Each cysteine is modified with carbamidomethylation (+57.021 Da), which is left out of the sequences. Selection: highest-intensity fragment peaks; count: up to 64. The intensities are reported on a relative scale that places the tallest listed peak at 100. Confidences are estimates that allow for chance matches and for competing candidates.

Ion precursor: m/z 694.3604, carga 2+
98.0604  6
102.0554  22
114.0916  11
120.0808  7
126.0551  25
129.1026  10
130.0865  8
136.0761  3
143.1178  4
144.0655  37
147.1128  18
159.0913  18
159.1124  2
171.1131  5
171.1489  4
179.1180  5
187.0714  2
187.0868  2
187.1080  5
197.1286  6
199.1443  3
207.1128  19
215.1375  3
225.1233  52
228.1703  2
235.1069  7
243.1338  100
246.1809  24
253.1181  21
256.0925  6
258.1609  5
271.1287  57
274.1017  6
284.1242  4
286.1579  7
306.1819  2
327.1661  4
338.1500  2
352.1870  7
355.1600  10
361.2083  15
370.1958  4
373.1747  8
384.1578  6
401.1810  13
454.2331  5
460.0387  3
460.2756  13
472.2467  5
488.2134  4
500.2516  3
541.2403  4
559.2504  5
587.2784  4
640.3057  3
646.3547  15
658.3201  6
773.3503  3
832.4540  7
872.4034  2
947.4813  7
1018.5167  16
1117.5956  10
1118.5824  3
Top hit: (+42.01)-EVVADSVWVDVK (very high)
Modified residues: acetylation on the N-terminus; Molecular formula: C63H98N14O21; Monoisotopic mass: 1386.7031 Da; Precursor mass error: +2.3 ppm; Matched intensity: 66%; Species: Homo sapiens; Order taken from the database: E1-V2, S6-V7
Marked peaks: 102.06 imm E, 129.10 y1-H2O, 130.09 y1-NH3, 143.12 int VA-CO, 144.07 a1, 147.11 y1, 159.09 imm W, 159.11 int SV-CO, 171.11 int VA, 171.15 int VV-CO, 187.07 int AD, 187.11 int SV, 199.14 int VV, 228.17 y2-H2O, 243.13 a2, 246.18 y2, 253.12 b2-H2O, 256.09 int ADS-H2O, 271.13 b2, 274.10 int ADS, 352.19 b3-H2O, 361.21 y3, 370.20 b3, 401.18 int WVD, 460.28 y4, 488.21 int DSVW, 500.25 int VWVD, 646.35 y5, 832.45 y7, 947.48 y8, 1018.52 y9, 1117.60 y10

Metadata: The sample comes from Homo sapiens. Peptides were generated by digestion with trypsin. Fragment ions were generated by HCD.